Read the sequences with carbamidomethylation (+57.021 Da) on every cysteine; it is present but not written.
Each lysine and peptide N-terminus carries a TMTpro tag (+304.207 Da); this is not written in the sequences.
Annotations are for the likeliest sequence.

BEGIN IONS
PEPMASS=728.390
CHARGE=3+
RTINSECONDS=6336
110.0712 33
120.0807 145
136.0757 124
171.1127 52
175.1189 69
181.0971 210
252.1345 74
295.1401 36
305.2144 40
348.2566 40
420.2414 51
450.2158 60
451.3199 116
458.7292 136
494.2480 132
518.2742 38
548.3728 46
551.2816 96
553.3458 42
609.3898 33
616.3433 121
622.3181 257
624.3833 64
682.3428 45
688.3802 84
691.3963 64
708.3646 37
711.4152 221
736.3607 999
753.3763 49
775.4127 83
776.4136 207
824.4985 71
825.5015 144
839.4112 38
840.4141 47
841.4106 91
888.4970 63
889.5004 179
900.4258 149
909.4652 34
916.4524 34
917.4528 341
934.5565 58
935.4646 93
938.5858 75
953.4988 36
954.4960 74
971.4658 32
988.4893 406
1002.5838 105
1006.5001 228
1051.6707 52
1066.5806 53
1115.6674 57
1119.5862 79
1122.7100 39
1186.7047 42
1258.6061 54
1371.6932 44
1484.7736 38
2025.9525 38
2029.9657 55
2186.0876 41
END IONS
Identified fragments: y1 at 175.1189, intact tag at 305.2144, b1 at 420.2414, y4-CH4SO at 518.2742, b2 at 551.2816, y11-H2O^2 at 616.3433, b3 at 622.3181, y6-CH4SO at 688.3802, a4 at 708.3646, b4 at 736.3607, y7-CH4SO at 775.4127, y7 at 839.4112, y8-CH4SO at 888.4970, b6-H2O at 916.4524, y8-NH3 at 935.4646
Shortlist:
- DMANPTALLLSAVM[Oxidation]M[Oxidation]LR | strong
Formula: C87[13C]7H164N22[15N]2O28S3; Calculated monoisotopic mass: 2182.1485 Da; Explained intensity: 31%; Cleavages seen: 6 of 16; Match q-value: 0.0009; Residues whose order the peaks leave open: P5-L10, S11-L16

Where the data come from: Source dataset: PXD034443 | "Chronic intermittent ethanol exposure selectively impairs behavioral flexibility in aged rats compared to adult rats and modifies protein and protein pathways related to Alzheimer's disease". The sample was prepared from Rattus norvegicus. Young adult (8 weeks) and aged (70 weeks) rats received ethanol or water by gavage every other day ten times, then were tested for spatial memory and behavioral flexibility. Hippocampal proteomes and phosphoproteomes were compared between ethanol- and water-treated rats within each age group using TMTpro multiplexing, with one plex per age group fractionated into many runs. Sample conditions: material: hippocampus; time: young adult (8 weeks old at start); tmt mix: ethanol gavage and water gavage rats; fraction: 22. The peptides result from digestion with trypsin. MS used: Q Exactive HF.